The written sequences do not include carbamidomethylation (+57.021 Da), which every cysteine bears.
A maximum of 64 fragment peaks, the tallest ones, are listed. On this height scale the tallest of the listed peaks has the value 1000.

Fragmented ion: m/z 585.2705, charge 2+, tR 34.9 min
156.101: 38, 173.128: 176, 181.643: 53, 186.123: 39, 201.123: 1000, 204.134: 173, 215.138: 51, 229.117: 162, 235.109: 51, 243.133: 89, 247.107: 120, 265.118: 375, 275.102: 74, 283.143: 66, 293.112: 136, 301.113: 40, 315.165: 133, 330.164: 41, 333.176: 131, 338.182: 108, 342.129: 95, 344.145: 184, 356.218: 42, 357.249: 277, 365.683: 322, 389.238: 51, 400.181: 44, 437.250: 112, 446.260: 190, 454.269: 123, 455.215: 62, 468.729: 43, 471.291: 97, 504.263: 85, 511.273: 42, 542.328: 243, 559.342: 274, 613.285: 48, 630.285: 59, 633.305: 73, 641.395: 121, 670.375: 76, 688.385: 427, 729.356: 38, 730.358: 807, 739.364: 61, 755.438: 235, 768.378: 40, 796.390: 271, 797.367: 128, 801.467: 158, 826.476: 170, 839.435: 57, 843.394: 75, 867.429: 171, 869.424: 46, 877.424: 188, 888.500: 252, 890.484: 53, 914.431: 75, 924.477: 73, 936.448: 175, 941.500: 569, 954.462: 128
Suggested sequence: EYFPEDLEK
Conf.: 99%
Next best: none in contention
Mods: none
Elemental formula: C54H76N10O19
Theoretical neutral mass: 1168.5288 Da
From protein: Peptidyl-prolyl cis-trans isomerase CPR6 (CPR6, P53691)
Protein positions: 251-259
Species: Saccharomyces cerevisiae
Precursor neutral mass: 1168.526 Da
Order not shown by the fragments: E1-Y2, L7-K9
Peak assignments: a2 at 265.118, b2-H2O at 275.102, b2 at 293.112, int(PED) at 342.129, y6++ at 365.683, y3 at 389.238, int(PEDL) at 455.215, y4 at 504.263, y5 at 633.305, y6 at 730.358, y7 at 877.424

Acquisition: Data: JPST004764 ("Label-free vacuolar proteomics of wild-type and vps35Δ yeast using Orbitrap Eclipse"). The sample under study is from Saccharomyces cerevisiae. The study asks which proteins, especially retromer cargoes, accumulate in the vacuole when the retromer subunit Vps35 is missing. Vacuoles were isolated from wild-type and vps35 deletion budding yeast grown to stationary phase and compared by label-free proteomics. Recorded for this sample: strain: BY4741; material: isolated vacuoles; genotype: vps35 deletion; time: stationary phase. The digest was prepared with trypsin. Fragmentation was carried out by HCD, with Orbitrap Eclipse as the instrument.